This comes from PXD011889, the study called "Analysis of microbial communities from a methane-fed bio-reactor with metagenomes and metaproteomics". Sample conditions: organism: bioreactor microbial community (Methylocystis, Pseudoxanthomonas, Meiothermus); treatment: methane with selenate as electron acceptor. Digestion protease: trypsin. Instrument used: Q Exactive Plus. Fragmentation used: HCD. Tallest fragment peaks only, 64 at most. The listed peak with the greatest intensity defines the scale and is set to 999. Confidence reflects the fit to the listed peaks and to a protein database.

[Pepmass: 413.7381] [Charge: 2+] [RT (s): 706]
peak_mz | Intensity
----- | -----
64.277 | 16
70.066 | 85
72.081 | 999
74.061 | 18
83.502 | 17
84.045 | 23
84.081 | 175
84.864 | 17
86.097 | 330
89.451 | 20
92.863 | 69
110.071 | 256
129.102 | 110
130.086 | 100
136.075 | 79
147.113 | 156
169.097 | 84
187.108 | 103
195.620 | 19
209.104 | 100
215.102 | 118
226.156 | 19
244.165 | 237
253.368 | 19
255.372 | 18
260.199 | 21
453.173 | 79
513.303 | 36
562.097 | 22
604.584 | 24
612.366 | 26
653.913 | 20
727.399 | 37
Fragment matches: y1 +K (147.113) | y2 +P (244.165) | y5 +TPA (513.303) | y6 +V (612.366) | y7 +D (727.399) | b2 +VD (215.102) | y1-H2O (129.102) | y1-NH3 (130.086) | y2-H2O (226.156) | a2 (187.108) | internal-PA (169.097) | Imm-P (70.066) | Imm-V (72.081) | Imm-T (74.061) | Imm-K-NH3 (84.081)
Best hit: VDVTPAPK
Est. probability: 99%
Modified residues: none
Calculated mass: 825.4596 Da
Error: +2.5 ppm
Matched intensity: 67%
Bond coverage: 5 of 7
Observed mass: 825.462 Da